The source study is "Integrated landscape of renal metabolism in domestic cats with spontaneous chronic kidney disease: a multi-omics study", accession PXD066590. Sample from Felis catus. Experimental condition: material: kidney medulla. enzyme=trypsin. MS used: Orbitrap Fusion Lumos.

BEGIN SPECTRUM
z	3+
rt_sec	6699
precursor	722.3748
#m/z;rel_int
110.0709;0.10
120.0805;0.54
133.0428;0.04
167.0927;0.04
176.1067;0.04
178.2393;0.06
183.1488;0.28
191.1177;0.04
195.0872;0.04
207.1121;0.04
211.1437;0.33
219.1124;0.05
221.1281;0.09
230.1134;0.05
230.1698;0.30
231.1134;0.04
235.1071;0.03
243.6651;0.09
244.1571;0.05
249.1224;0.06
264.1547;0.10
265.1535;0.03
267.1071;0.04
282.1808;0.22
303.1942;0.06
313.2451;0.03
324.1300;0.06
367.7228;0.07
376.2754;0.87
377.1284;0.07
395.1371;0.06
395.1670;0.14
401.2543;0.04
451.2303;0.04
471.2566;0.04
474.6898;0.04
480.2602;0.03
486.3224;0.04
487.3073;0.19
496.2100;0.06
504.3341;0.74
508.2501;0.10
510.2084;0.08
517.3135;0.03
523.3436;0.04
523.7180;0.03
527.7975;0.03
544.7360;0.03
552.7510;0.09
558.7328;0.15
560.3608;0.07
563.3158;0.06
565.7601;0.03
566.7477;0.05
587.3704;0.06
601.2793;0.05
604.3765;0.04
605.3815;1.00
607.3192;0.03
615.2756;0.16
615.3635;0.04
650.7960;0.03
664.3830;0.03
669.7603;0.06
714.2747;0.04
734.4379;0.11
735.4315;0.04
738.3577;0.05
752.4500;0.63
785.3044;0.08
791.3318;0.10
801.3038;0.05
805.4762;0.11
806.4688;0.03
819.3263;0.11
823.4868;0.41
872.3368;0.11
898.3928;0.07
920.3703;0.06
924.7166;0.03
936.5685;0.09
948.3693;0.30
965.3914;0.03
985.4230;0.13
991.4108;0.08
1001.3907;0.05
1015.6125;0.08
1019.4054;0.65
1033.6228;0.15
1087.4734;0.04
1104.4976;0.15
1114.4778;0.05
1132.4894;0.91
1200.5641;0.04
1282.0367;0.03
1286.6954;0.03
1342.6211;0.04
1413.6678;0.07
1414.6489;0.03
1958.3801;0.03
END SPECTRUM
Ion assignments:
- immonium H, 110.07
- immonium F, 120.08
- immonium C(cam), 133.04
- int GH-CO, 167.09
- int LP-CO, 183.15
- int AF-CO, 191.12
- int GH, 195.09
- a2, 207.11
- int LP, 211.14
- int AF, 219.11
- int FT-CO, 221.13
- int TQ, 230.11
- intact tag, 230.17
- int FT-H2O, 231.11
- b2, 235.11
- y2-NH3++, 244.16
- int FT, 249.12
- int HE, 267.11
- int ALP, 282.18
- y3++, 303.19
- int GHE, 324.13
- y4-H2O++, 367.72
- y1, 376.28
- b3-H2O, 377.13
- b3, 395.14
- int GHEA, 395.17
- int HEAL, 451.23
- b8++, 474.69
- y2-H2O, 486.32
- y2-NH3, 487.31
- y2, 504.33
- b9++, 510.21
- y7++, 517.31
- b10++, 566.75
- y3-H2O, 587.37
- y3, 605.38
- b11++, 615.28
- y4-H2O, 734.44
- y4, 752.45
- a7, 791.33
- y5-H2O, 805.48
- b7, 819.33
- y5, 823.49
- a8, 920.37
- y6, 936.57
- b8, 948.37
- a9, 991.41
- b9-H2O, 1001.39
- y7-H2O, 1015.61
- b9, 1019.41
- y7, 1033.62
- a10, 1104.50
- b10-H2O, 1114.48
- b10, 1132.49
- b12, 1342.62
- b13, 1413.67
Candidate: FSC(+57.02)MVGHEALPLAFTQK(+229.16) [99%]
Mods: carbamidomethylation on C3 and a TMT 6/10/11-plex tag on K17 | Cleavages seen: 12 of 16 | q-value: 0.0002 | Residues the ladder does not order: F1-S2, M4-H7